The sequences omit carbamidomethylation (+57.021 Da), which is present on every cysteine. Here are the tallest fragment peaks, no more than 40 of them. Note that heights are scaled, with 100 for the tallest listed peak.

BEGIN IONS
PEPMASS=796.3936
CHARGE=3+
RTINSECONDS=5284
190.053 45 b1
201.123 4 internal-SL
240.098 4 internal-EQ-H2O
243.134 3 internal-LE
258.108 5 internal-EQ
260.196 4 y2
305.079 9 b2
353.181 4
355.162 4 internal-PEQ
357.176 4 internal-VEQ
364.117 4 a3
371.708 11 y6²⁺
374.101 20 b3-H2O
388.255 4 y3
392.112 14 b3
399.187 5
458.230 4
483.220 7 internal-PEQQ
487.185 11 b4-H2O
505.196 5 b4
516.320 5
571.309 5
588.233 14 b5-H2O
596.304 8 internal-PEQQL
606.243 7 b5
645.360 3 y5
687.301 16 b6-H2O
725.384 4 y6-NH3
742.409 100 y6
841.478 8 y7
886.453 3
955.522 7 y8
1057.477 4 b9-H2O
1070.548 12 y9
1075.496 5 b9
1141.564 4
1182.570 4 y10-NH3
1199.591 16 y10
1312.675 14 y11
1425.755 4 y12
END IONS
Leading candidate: [Acetyl]-M[Oxidation]DSLTVEQILEDNVPEQQLK (99%)
Calculated mass: 2386.1574 Da
Error: +0.7 ppm
Source protein: Beta-ureidopropionase (100113520, A0A7M7G525)
Position in protein: 1-20
Organism: Nasonia vitripennis
Observed mass: 2386.159 Da

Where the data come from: Sample species: Nasonia vitripennis. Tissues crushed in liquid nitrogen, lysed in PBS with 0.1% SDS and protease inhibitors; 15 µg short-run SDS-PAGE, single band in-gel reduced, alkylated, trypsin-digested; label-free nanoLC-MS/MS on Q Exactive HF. The peptides result from digestion with trypsin. The experiment used Q Exactive HF as its mass spectrometer.